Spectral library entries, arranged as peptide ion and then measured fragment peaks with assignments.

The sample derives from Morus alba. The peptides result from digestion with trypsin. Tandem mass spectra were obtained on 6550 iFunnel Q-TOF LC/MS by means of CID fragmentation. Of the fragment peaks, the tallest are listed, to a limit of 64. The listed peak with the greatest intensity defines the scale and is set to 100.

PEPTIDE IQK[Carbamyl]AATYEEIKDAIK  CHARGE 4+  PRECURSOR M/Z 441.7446
72.079	9	?
74.059	43	y1++
84.044	18	immonium E-H2O
86.096	100	immonium L/I
91.214	10	?
102.054	8	immonium E
104.052	10	?
129.102	13	y1-H2O
130.084	19	y1-NH3
136.075	57	immonium Y
140.066	10	?
149.025	10	?
163.070	11	?
166.085	9	?
219.112	8	?
227.171	8	?
228.650	12	?
237.120	10	TY-CO internal
242.149	17	b2
265.114	8	TY internal
266.108	8	?
297.170	11	?
306.186	13	?
319.860	8	?
343.183	10	?
344.217	13	y6++
370.532	14	?
380.191	8	?
413.250	29	b3
424.201	7	?
426.489	16	?
426.848	10	?
432.987	45	?
433.231	21	?
435.268	9	?
436.508	10	?
436.933	9	?
437.252	23	?
449.179	8	?
454.777	12	?
464.763	12	?
473.262	8	y8++
473.608	7	?
473.767	14	?
482.582	9	?
484.286	22	b4
500.258	10	?
512.940	13	?
525.623	11	?
533.620	11	?
539.596	9	?
545.291	10	?
553.627	13	?
554.794	33	y9++
555.304	8	?
574.351	8	y5
576.971	16	?
592.308	8	?
605.318	17	y10++
631.839	11	y11-H2O++
763.480	9	?
806.370	9	?
817.417	12	y14-NH3++
945.508	12	y8
Assignment confidence: 85%